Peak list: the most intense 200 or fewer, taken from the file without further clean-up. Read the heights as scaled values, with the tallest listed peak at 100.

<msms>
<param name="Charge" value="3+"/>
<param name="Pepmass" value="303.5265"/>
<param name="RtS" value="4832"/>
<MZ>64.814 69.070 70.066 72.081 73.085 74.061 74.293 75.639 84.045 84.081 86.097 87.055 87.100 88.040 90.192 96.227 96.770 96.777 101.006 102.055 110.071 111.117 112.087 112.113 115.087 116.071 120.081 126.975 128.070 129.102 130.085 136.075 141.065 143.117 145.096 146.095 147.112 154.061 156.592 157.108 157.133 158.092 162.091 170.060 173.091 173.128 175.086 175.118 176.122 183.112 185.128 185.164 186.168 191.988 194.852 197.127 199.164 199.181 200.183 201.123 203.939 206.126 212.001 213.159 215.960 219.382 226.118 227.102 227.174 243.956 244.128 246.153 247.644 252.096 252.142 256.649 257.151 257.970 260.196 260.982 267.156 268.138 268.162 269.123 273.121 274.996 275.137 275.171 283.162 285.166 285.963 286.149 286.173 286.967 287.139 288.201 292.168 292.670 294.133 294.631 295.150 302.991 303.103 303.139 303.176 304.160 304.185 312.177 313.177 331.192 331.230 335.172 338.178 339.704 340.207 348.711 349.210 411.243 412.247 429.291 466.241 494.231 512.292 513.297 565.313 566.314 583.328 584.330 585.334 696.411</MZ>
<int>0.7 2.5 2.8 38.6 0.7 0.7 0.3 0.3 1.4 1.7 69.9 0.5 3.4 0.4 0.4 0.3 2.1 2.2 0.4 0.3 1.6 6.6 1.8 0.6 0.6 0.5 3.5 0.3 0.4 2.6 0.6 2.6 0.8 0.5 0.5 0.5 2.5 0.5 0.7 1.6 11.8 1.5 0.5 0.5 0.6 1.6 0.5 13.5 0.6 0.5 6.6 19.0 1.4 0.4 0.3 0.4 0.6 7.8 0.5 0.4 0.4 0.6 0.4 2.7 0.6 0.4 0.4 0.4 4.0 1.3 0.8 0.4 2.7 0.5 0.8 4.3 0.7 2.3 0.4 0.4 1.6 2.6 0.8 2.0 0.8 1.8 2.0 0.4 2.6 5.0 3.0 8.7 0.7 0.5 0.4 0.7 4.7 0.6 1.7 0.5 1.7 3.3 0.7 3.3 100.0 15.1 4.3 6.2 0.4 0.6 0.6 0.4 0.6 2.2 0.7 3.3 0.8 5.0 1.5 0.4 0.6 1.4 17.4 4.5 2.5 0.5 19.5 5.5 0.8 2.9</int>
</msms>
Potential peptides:
1. VILATVHR - 0.95
Mods: none
Formula: C41H73N13O10
Monoisotopic mass: 907.5603 Da
Precursor mass error: -2.9 ppm
Intensity explained: 57%
Bonds covered: 6 of 7
Precursor neutral mass: 907.558 Da
Fragment matches: imm. V (72.08) | imm. V 13C (73.09) | imm. T (74.06) | imm. L/I (86.10) | imm. L/I 13C (87.10) | imm. H (110.07) | imm. R-NH3 (112.09) | int AT-CO (145.10) | y2(2+) (156.59) | y1-H2O (157.11) | int LA-CO (157.13) | y1-NH3 (158.09) | int AT (173.09) | int TV-CO (173.13) | y1 (175.12) | y1 13C (176.12) | int TV-H2O (183.11) | int LA (185.13) | a2 (185.16) | a2 13C (186.17) | int IL-CO (199.18) | int IL-CO 13C (200.18) | int TV (201.12) | y3(2+) (206.13) | b2 (213.16) | int IL (227.17) | y4-H2O(2+) (247.64) | y4(2+) (256.65) | y4(2+) 13C (257.15) | int LAT-H2O (268.16) | y5-H2O(2+) (283.16) | int LAT (286.17) | y5(2+) (292.17) | y5(2+) 13C (292.67) | y2-NH3 (295.15) | y2 (312.18) | y2 13C (313.18) | int TVH (338.18) | y6-H2O(2+) (339.70) | y6-H2O(2+) 13C (340.21) | y6(2+) (348.71) | y6(2+) 13C (349.21) | y3 (411.24) | y3 13C (412.25) | y4 (512.29) | y4 13C (513.30) | y5-H2O (565.31) | y5-H2O 13C (566.31) | y5 (583.33) | y5 13C (584.33) | y5 13C2 (585.33) | y6 (696.41)

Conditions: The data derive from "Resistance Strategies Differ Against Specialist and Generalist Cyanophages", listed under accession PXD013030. The proteins were cleaved with trypsin. These are HCD spectra acquired on Q Exactive.